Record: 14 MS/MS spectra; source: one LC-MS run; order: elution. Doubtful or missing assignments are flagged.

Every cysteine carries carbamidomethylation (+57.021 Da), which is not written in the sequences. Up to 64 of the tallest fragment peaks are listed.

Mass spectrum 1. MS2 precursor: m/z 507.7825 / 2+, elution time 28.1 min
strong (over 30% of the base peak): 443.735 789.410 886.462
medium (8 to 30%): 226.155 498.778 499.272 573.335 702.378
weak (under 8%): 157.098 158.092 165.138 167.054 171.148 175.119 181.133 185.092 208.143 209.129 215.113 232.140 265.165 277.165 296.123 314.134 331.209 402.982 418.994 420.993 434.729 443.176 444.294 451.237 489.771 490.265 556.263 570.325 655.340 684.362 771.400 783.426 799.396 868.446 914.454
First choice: KPSEELVGR - near certain
Peak identities: 175.119 (y1), 232.140 (y2), 331.209 (y3), 444.294 (y4), 573.335 (y5), 702.378 (y6), 789.410 (y7), 886.462 (y8), 443.735 (y8^2), 226.155 (b2), 684.362 (b6), 783.426 (b7), 158.092 (y1-NH3), 215.113 (y2-NH3), 771.400 (y7-H2O), 868.446 (y8-H2O), 434.729 (y8-H2O^2), 208.143 (b2-H2O), 209.129 (b2-NH3), 498.778 (precursor-H2O^2), 499.272 (precursor-NH3^2), 157.098 (int(VG)), 185.092 (int(PS)), 296.123 (int(PSE-H2O)), 314.134 (int(PSE)), 443.176 (int(PSEE)), 556.263 (int(PSEEL))

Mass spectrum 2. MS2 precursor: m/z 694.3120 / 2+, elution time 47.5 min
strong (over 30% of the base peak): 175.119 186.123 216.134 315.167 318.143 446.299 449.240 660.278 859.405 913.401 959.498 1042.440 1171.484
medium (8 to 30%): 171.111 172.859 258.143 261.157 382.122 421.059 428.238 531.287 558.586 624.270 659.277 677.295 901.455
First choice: SKEETFEEMEK at M+1 - likely
Peak identities: 913.401 (y7), 1042.440 (y8), 1171.484 (y9), 216.134 (b2), 258.143 (y2-H2O)

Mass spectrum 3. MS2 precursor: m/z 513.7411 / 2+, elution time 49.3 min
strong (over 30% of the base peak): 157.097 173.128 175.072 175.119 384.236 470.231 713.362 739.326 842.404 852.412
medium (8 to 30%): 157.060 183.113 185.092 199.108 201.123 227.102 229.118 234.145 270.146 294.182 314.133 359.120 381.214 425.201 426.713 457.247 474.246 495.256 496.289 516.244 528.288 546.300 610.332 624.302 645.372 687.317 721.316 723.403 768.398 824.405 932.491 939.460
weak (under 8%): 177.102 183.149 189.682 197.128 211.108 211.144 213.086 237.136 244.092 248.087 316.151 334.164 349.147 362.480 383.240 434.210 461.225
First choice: SSLDENFSK - near certain
Peak identities: 234.145 (y2), 381.214 (y3), 495.256 (y4), 624.302 (y5), 739.326 (y6), 852.412 (y7), 426.713 (y7^2), 939.460 (y8), 470.231 (y8^2), 175.072 (b2), 721.316 (y6-H2O), 461.225 (y8-H2O^2), 157.060 (b2-H2O), 270.146 (b3-H2O), 316.151 (int(SLD)), 359.120 (int(DEN))

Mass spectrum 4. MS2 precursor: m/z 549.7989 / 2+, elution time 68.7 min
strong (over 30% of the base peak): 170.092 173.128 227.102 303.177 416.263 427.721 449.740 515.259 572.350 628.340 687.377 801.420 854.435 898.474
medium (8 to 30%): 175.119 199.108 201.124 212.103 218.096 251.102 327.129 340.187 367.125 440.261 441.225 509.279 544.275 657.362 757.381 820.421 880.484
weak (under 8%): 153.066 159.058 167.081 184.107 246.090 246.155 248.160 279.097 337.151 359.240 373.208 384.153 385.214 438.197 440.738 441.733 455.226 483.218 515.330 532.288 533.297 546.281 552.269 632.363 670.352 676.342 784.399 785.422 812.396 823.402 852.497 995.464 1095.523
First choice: SLPNDGVGLAR - near certain
Peak identities: 175.119 (y1), 246.155 (y2), 359.240 (y3), 416.263 (y4), 515.330 (y5), 572.350 (y6), 687.377 (y7), 801.420 (y8), 898.474 (y9), 449.740 (y9^2), 201.124 (b2), 670.352 (y7-NH3), 784.399 (y8-NH3), 440.738 (y9-H2O^2), 441.225 (y9-NH3^2), 173.128 (a2), 184.107 (int(PN-CO)), 212.103 (int(PN)), 327.129 (int(PND)), 384.153 (int(PNDG)), 483.218 (int(PNDGV))

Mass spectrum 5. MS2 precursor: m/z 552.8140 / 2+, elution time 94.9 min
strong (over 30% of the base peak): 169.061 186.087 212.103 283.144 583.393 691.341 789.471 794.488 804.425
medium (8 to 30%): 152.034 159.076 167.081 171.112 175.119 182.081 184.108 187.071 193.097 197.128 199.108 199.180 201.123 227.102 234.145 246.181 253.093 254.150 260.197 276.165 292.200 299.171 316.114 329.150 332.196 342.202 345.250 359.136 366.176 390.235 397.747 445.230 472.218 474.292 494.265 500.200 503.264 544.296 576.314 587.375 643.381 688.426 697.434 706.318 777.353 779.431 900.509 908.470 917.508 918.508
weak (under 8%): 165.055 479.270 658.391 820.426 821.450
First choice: FYPNPVIVR - near certain
Peak identities: 175.119 (y1), 583.393 (y5), 292.200 (y5^2), 697.434 (y6), 794.488 (y7), 397.747 (y7^2), 283.144 (a2), 544.296 (precursor-NH3^2), 472.218 (int(YPNP))

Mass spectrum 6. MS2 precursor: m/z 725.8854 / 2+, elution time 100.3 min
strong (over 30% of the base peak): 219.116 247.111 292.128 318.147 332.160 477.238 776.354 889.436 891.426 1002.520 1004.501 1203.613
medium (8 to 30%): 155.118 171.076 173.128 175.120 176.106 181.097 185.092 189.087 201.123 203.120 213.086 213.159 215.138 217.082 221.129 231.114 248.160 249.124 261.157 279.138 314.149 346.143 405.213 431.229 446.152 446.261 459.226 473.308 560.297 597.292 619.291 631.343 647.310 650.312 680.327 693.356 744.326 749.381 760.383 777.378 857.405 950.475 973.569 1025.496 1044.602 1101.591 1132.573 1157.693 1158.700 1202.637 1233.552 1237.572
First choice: FTTVLLENTAGER - very likely
Peak identities: 175.120 (y1), 647.310 (y6), 776.354 (y7), 889.436 (y8), 1002.520 (y9), 1101.591 (y10), 1202.637 (y11), 249.124 (b2), 231.114 (b2-H2O), 332.160 (b3-H2O), 431.229 (b4-H2O), 221.129 (a2)

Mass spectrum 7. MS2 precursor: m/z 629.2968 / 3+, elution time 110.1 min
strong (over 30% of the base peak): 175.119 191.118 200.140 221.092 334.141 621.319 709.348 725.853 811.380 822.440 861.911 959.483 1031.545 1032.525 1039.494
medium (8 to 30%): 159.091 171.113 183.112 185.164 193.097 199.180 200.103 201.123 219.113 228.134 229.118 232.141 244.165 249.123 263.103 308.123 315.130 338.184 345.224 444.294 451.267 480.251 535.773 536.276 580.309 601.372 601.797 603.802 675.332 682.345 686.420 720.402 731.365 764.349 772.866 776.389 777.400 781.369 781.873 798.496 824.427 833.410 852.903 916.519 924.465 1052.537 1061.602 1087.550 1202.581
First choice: YGSQTFDQHLEELYR - near certain
Peak identities: 175.119 (y1), 338.184 (y2), 451.267 (y3), 580.309 (y4), 709.348 (y5), 822.440 (y6), 959.483 (y7), 480.251 (y7^2), 1087.550 (y8), 1202.581 (y9), 601.797 (y9^2), 675.332 (y10^2), 725.853 (y11^2), 833.410 (y13^2), 861.911 (y14^2), 221.092 (b2), 308.123 (b3), 535.773 (y8-NH3^2), 781.369 (y12-NH3^2), 852.903 (y14-H2O^2), 193.097 (a2), 536.276 (y8-NH3^2 iso1), 781.873 (y12-NH3^2 iso1)

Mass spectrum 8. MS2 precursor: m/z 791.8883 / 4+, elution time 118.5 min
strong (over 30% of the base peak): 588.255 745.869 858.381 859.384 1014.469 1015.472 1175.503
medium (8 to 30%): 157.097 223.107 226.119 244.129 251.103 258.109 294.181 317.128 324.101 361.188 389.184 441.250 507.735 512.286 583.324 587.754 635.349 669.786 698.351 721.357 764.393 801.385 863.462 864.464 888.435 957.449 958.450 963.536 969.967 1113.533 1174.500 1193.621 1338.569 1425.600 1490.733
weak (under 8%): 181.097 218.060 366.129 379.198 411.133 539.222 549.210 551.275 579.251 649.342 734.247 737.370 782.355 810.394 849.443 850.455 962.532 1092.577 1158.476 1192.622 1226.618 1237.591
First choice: GAGHQVVSYDVLYGVEPGVCEVKPGQEYK - very likely
Peak identities: 721.357 (y6), 849.443 (y7), 1237.591 (y10), 1490.733 (y13), 745.869 (y13^2), 810.394 (y14^2), 888.435 (y16^2), 969.967 (y17^2), 649.342 (b7), 1014.469 (b10), 507.735 (b10^2), 1113.533 (b11), 1226.618 (b12), 801.385 (y14-H2O^2), 317.128 (int(GVC)), 366.129 (int(SYD))

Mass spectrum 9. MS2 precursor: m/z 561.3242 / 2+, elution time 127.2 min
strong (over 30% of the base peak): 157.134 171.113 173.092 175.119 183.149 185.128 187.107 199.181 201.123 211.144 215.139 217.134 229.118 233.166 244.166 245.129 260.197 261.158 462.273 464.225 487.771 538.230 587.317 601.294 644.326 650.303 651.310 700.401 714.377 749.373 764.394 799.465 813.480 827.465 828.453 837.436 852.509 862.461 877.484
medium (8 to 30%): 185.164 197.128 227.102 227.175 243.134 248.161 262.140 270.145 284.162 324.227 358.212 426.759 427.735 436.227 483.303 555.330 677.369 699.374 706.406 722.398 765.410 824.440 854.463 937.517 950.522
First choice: (fo)-GALGHWVIIK - toss-up
Peak identities: 260.197 (y2), 852.509 (y7), 426.759 (y7^2), 483.303 (y8^2), 270.145 (b3), 464.225 (b5), 650.303 (b6), 749.373 (b7), 862.461 (b8), 436.227 (a5)

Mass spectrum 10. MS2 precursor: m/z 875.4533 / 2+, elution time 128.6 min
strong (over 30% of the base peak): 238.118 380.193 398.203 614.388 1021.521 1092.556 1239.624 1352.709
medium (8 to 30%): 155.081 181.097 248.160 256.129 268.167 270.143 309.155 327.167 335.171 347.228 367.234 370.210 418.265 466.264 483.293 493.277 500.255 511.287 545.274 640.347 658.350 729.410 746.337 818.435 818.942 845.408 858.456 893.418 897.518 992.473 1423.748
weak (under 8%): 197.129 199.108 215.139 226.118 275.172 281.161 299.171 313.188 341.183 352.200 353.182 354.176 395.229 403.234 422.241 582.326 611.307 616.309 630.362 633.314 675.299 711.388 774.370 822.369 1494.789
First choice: GPTAALFAYEDPVAVTK - near certain
Peak identities: 248.160 (y2), 347.228 (y3), 418.265 (y4), 614.388 (y6), 729.410 (y7), 858.456 (y8), 1021.521 (y9), 1092.556 (y10), 1239.624 (y11), 1352.709 (y12), 1423.748 (y13), 1494.789 (y14), 155.081 (b2), 256.129 (b3), 327.167 (b4), 398.203 (b5), 511.287 (b6), 658.350 (b7), 611.307 (y11-H2O^2), 238.118 (b3-H2O), 309.155 (b4-H2O), 380.193 (b5-H2O), 493.277 (b6-H2O), 640.347 (b7-H2O), 711.388 (b8-H2O), 299.171 (a4), 370.210 (a5), 483.293 (a6), 630.362 (a7), 181.097 (int(PT-H2O)), 197.129 (int(PV)), 199.108 (int(PT)), 268.167 (int(PVA)), 270.143 (int(PTA)), 341.183 (int(PTAA)), 367.234 (int(PVAV)), 403.234 (int(AALF))

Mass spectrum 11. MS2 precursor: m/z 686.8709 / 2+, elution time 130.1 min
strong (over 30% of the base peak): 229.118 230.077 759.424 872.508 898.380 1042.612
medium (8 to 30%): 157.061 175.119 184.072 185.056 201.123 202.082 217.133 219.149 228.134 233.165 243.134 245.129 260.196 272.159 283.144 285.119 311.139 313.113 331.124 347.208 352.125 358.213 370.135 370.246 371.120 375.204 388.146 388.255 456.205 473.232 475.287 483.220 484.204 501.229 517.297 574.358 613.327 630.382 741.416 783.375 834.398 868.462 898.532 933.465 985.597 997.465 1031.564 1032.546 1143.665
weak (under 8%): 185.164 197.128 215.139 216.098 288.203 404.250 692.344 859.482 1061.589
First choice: DNTGLLELEQIK - near certain
Peak identities: 260.196 (y2), 388.255 (y3), 517.297 (y4), 630.382 (y5), 759.424 (y6), 872.508 (y7), 985.597 (y8), 1042.612 (y9), 1143.665 (y10), 230.077 (b2), 331.124 (b3), 388.146 (b4), 501.229 (b5), 370.246 (y3-H2O), 741.416 (y6-H2O), 313.113 (b3-H2O), 370.135 (b4-H2O), 371.120 (b4-NH3), 483.220 (b5-H2O), 484.204 (b5-NH3), 202.082 (a2), 473.232 (a5), 215.139 (int(LE-CO)), 216.098 (int(NT)), 243.134 (int(LE)), 272.159 (int(TGL))

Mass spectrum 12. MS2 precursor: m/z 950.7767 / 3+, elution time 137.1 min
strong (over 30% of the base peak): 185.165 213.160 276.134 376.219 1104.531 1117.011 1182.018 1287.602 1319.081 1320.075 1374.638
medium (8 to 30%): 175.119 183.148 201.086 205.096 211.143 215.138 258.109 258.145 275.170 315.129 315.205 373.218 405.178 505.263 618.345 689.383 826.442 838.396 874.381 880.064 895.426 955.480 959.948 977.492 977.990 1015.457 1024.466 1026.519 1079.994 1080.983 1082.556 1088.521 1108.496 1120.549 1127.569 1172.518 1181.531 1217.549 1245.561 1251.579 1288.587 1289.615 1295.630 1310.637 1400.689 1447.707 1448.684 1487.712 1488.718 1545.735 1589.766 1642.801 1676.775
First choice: LVFGAEGQEENSTSICTAEHALETQK at M+1 - very likely
Peak identities: 275.170 (y2), 376.219 (y3), 505.263 (y4), 618.345 (y5), 689.383 (y6), 826.442 (y7), 955.480 (y8), 1026.519 (y9), 1127.569 (y10), 1287.602 (y11), 1400.689 (y12), 1487.712 (y13), 838.396 (y15^2), 895.426 (y16^2), 959.948 (y17^2), 1024.466 (y18^2), 1117.011 (y20^2), 1181.531 (y21^2), 1245.561 (y23^2), 1319.081 (y24^2), 213.160 (b2), 1080.983 (b20^2), 258.145 (y2-NH3), 1015.457 (y18-H2O^2), 1079.994 (y19-NH3^2), 1108.496 (y20-NH3^2), 1172.518 (y21-H2O^2), 1545.735 (b15-NH3), 185.165 (a2), 201.086 (int(AE)), 205.096 (int(FG)), 258.109 (int(QE)), 276.134 (int(FGA)), 315.129 (int(EGQ)), 405.178 (int(FGAE)), 1488.718 (y13 iso1)

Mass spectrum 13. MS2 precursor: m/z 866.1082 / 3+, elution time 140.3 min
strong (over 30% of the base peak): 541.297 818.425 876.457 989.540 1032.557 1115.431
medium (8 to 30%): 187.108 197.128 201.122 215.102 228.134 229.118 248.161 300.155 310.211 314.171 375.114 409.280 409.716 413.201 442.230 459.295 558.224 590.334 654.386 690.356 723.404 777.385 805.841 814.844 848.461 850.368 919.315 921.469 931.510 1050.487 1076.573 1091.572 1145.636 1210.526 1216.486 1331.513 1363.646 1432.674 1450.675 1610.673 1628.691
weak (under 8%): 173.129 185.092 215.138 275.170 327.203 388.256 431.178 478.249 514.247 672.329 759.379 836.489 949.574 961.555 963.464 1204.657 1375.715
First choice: RLGESFSVLSGDDSLTLPMMALGAK at M+1 - near certain
Peak identities: 275.170 (y3), 388.256 (y4), 459.295 (y5), 590.334 (y6), 818.425 (y8), 409.716 (y8^2), 931.510 (y9), 1032.557 (y10), 1145.636 (y11), 690.356 (b6), 777.385 (b7), 876.457 (b8), 989.540 (b9), 1076.573 (b10), 1363.646 (b13), 1450.675 (b14), 201.122 (y2-NH3), 759.379 (b7-H2O), 1432.674 (b14-H2O), 848.461 (a8), 300.155 (int(LGE)), 375.114 (int(SGDD)), 431.178 (int(DDSL))

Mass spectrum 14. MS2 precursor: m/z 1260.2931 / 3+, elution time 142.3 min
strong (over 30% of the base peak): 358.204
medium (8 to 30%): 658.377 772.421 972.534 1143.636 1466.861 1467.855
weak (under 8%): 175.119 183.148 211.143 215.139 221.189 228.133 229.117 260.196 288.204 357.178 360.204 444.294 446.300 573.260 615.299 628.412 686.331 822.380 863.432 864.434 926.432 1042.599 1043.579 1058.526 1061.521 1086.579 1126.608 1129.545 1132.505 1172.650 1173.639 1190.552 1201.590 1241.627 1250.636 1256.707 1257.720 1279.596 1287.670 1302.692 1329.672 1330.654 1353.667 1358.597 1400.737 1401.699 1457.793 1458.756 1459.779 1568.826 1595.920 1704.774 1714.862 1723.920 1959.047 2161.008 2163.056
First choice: VGICGQAPSDFPEFAQFLVEQGIDSISLNPDSVLK at M+1 - very likely
Peak identities: 260.196 (y2), 446.300 (y4), 658.377 (y6), 772.421 (y7), 972.534 (y9), 1172.650 (y11), 1287.670 (y12), 1400.737 (y13), 1457.793 (y14), 1714.862 (y16), 615.299 (b6), 686.331 (b7), 1132.505 (b11), 1358.597 (b13), 1704.774 (b16), 215.139 (y4-NH3^2), 1568.826 (y15-NH3), 357.178 (int(VEQ))

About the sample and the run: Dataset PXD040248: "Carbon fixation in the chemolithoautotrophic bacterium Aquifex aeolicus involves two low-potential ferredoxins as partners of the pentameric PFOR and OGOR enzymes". The sample is from Aquifex aeolicus. Recorded for this sample: strain: VF5; material: cells; medium: SME mineral medium with thiosulfate under H2/CO2; time: late exponential phase; extract: total protein extract (5% SDS), S-Trap digestion. Enzymatic digestion was performed using trypsin. Setup: Q Exactive, HCD.